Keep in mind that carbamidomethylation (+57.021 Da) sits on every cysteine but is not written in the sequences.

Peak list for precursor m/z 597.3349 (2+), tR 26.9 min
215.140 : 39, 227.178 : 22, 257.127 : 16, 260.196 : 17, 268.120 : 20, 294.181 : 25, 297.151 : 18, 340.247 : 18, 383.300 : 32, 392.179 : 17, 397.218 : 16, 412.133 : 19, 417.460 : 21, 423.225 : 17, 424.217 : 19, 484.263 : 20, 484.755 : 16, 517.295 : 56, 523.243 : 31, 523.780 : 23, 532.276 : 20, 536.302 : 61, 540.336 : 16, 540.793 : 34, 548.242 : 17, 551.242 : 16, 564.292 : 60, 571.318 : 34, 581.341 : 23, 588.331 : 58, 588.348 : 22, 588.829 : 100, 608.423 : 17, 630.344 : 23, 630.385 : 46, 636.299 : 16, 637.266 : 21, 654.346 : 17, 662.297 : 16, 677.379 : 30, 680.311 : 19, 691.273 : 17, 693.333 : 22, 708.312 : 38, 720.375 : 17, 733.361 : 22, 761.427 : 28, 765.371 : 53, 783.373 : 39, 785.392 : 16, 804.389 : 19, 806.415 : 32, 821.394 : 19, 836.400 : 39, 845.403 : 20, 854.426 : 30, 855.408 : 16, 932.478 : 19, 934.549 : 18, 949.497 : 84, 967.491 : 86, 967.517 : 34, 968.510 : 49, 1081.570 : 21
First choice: ILLAELEQLK with an aluminium ion in place of three protons (+23.958 Da); the site is not settled
How sure: very likely, 90%
Other candidates: nothing close
Source protein: Vimentin (VIM, P08670)
Position in protein: 130-139
Protein's organism: Homo sapiens
Marked peaks: prec-NH3^2 (588.83); y8-H2O (949.50); a5 (536.30); b5 (564.29); prec-H2O^2 (588.33); y4 (517.30); y6-H2O (765.37); y5 (630.39); y6 (783.37); y7-H2O (836.40); y9^2 (540.79); y8 (967.52); b7 (806.42); b6 (677.38); y7 (854.43); b2 (227.18); y8^2 (484.26); y9-NH3^2 (532.28); y2 (260.20)

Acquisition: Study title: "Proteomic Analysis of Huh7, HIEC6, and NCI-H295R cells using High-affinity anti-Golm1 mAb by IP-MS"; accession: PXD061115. In terms of species, the sample is from Homo sapiens. Conditions of this sample: strain: NCI-H295R; treatment: control IgG pull-down; extract: immunoprecipitation. enzyme=trypsin. The measurements were made on Bruker Daltonics timsTOF series.